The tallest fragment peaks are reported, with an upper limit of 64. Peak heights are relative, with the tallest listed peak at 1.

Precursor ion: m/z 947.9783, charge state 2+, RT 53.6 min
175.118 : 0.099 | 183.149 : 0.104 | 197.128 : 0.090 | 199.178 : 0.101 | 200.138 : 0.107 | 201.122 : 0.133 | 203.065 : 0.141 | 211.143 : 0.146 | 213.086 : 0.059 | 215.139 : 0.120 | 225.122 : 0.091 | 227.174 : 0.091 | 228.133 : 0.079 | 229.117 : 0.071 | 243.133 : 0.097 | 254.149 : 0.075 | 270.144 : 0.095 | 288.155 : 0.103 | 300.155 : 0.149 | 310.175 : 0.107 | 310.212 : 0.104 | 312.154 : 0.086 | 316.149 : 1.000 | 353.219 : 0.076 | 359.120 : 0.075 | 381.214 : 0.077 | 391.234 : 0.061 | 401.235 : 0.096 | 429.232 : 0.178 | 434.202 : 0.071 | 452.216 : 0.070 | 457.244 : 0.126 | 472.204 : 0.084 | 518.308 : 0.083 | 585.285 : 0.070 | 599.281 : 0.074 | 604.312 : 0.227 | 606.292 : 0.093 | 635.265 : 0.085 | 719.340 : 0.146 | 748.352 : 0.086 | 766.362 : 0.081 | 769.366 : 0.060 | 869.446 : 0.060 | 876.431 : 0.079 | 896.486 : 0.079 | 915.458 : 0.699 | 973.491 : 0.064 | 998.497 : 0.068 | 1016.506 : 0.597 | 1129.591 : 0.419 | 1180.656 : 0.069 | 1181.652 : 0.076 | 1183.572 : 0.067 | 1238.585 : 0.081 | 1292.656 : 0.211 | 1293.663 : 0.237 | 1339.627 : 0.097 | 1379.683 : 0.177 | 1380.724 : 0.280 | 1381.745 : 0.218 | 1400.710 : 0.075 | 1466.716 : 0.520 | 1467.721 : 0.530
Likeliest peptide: SDLISSYITPVDFFYK, probability 99%
Modifications: none; Molecular formula: C91H131N17O27; Calculated mass: 1893.9400 Da; Precursor error: +1.1 ppm; Explained intensity: 67%; Bond coverage: 12 of 15; Neutral mass: 1893.942 Da
Fragment assignments: 197.128 internal PV | 199.178 internal LI-28 | 201.122 internal IS | 203.065 b2 | 215.139 internal IT | 227.174 internal LI | 229.117 internal DL | 288.155 a3 | 310.175 y2 | 312.154 internal PVD | 316.149 b3 | 401.235 a4 | 429.232 b4 | 457.244 y3 | 585.285 b6-18 | 604.312 y4 | 606.292 internal PVDFF | 719.340 y5 | 748.352 b7-18 | 766.362 b7 | 915.458 y7 | 998.497 y8-18 | 1016.506 y8 | 1129.591 y9 | 1292.656 y10 | 1293.663 y10+i | 1379.683 y11 | 1466.716 y12 | 1467.721 y12+i

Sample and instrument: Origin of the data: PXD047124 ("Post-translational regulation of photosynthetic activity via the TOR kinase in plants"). organism=Nicotiana benthamiana. Sample conditions: material: leaf; treatment: biotin labelling; time: 30 min; extract: streptavidin enrichment of biotinylated proteins. enzyme=trypsin. How were the spectra acquired? On Q Exactive, using HCD.